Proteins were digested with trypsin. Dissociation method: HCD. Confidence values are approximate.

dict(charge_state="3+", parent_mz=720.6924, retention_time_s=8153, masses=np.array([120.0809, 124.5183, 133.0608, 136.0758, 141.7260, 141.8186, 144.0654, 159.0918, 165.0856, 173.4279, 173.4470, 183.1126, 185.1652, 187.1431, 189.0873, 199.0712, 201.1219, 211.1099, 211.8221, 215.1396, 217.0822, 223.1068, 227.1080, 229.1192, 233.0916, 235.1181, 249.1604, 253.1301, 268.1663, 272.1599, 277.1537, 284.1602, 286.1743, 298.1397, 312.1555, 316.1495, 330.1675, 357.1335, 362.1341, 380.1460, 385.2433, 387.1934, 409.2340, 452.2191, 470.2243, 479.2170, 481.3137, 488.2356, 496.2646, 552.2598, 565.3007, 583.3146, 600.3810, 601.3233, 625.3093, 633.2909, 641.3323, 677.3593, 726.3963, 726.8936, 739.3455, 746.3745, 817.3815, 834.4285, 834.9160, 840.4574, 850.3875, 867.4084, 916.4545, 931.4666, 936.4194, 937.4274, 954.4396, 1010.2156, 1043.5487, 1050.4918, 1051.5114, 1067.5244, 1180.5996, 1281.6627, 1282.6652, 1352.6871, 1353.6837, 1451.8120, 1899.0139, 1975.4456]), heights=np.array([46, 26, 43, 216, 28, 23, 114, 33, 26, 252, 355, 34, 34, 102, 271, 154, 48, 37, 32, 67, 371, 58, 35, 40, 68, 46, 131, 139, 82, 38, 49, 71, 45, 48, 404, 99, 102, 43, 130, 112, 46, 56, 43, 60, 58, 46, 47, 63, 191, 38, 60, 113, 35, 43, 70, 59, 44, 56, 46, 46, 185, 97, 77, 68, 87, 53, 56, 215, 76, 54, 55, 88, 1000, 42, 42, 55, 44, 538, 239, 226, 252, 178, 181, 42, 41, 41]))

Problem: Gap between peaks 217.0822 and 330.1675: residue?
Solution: Difference 113.0853, in line with leucine or isoleucine (L/I) (residue mass 113.0841).

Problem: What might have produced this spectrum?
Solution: DTIYSEVATLISQNESRPH 0.99

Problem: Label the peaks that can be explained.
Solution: y2 = 253.13, y3 = 409.23, y4 = 496.26, y5 = 625.31, y6 = 739.35, y7 = 867.41, y8 = 954.44, y9 = 1067.52, y10 = 1180.60, y11 = 1281.66, y11++ = 641.33, y12 = 1352.69, y13++ = 726.40, y15++ = 834.43, b2 = 217.08, b3 = 330.17, y2-H2O = 235.12, y7-NH3 = 850.39, y8-H2O = 936.42, y8-NH3 = 937.43, y9-NH3 = 1050.49, b2-H2O = 199.07, b3-H2O = 312.16, a2 = 189.09, int(IS-H2O) = 183.11, int(TI-CO) = 187.14, int(IS) = 201.12, int(EV-H2O) = 211.11, int(TI) = 215.14, int(EV) = 229.12, int(IY-CO) = 249.16, int(ATL-H2O) = 268.17, int(VAT) = 272.16, int(IY) = 277.15, int(ATL) = 286.17, int(SEV-H2O) = 298.14, int(SEV) = 316.15, int(YSE-H2O) = 362.13, int(YSE) = 380.15, int(VATL) = 385.24, int(YSEV) = 479.22, imm(Y) = 136.08, y13++ iso1 = 726.89, y11 iso1 = 1282.67, y12 iso1 = 1353.68

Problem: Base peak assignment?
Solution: m/z 954.4396, ion y8, the last 8 residues (SQNESRPH), charge 1+.